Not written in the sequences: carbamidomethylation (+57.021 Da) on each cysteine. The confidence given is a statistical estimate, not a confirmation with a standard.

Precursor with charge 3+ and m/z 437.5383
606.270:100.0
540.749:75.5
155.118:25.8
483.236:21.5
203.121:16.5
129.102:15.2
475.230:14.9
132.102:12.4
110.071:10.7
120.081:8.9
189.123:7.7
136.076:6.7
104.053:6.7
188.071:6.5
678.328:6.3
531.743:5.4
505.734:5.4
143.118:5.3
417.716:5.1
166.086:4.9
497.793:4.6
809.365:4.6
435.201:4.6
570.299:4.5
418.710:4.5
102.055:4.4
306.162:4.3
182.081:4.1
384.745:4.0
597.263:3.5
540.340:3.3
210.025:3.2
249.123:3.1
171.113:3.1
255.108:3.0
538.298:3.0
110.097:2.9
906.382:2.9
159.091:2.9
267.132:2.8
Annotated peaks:
mz,ion
306.162,y2 +RM
435.201,y3 +E
678.328,y6 +GSV
809.365,y7 +M
483.236,y8++ +R
540.749,y9++ +D
606.270,y10++ +M
531.743,y9-H2O++
597.263,y10-H2O++
203.121,a2
102.055,imm E
104.053,imm M
Match: VMDRMGSVERM [firm, 99%]
PTMs: none
Molecular formula: C51H91N17O17S3
Calculated mass: 1309.5941 Da
Precursor error: -0.8 ppm
Intensity explained: 58%
Cleavages seen: 7 of 10
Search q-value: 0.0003
Organism: Homo sapiens
Measured neutral mass: 1309.593 Da
Peptide ends: one end was not made by the enzyme
Order not shown by the fragments: G6-V8, R10-M11

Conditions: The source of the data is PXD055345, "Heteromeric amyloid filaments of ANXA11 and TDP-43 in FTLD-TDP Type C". Sample from Homo sapiens. Experimental condition: material: prefrontal cortex, sarkosyl-insoluble filament extract; clinical group: FTLD-TDP type C; extract: sarkosyl-insoluble, chymotrypsin digest; fraction: 2. Enzyme used for proteolysis: chymotrypsin. Recorded with HCD fragmentation (instrument: Q Exactive Plus).